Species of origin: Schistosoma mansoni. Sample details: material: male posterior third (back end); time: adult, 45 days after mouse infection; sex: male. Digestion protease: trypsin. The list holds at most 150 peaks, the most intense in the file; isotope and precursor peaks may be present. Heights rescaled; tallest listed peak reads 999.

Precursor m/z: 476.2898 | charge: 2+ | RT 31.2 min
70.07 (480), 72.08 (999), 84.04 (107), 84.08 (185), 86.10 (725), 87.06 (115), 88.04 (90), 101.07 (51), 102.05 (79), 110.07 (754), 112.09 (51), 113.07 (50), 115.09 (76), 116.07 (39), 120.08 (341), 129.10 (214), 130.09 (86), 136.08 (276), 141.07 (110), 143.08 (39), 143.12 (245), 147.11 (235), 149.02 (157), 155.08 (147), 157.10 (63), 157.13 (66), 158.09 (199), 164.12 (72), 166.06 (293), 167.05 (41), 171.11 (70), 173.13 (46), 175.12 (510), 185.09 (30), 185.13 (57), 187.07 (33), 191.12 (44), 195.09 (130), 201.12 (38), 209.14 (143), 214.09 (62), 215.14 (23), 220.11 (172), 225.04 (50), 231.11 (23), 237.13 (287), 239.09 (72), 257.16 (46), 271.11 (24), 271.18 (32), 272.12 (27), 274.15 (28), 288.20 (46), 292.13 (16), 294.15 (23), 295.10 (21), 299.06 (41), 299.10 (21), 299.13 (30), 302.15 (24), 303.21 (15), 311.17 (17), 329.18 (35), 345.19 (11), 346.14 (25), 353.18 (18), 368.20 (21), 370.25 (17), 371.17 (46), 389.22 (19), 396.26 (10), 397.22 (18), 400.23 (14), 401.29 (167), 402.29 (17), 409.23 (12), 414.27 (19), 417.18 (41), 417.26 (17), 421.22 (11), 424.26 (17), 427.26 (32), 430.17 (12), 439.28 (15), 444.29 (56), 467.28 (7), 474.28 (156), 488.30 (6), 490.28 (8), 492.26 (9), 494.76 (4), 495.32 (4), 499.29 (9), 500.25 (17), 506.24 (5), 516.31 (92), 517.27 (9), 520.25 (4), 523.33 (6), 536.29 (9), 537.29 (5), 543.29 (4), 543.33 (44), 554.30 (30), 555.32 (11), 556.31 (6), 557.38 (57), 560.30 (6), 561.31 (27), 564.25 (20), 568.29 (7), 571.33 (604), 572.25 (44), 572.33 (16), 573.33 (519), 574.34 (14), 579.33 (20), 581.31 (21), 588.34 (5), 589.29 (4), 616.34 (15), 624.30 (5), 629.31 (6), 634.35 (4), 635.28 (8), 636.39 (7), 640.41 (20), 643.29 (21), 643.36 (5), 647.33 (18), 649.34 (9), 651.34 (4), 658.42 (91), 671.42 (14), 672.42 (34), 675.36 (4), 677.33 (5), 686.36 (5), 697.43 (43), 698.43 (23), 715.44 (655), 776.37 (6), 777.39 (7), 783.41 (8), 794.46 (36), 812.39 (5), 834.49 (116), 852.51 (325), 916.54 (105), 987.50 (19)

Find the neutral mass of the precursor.
Using (m/z − 1.00728) × 2, the mass is 950.565 Da.

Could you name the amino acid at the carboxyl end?
R (arginine).

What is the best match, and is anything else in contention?
VHGTLGLVR (confidence 99%)

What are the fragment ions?
y1 at 175.12, y4 at 444.29, y5 at 557.38, y6 at 658.42, y7 at 715.44, y8 at 852.51, b2 at 237.13, b3 at 294.15, y1-NH3 at 158.09, y2-NH3 at 257.16, y3-NH3 at 370.25, y6-H2O at 640.41, y7-H2O at 697.43, y8-H2O at 834.49, b5-H2O at 490.28, b6-H2O++ at 274.15, a2 at 209.14, internal-LG-CO at 143.12, internal-LG at 171.11, internal-HG at 195.09, internal-TL at 215.14, internal-GTLG at 329.18, immonium V at 72.08, immonium L/I at 86.10, immonium H at 110.07, immonium R-NH3 at 112.09, y7-H2O isotope at 698.43

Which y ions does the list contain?
y1, y4, y5, y6, y7 and y8.

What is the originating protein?
PwLAP aminopeptidase (M17 family) (A0A5K4F847), residues 362 to 370; it is shared, with other genes numbering 2.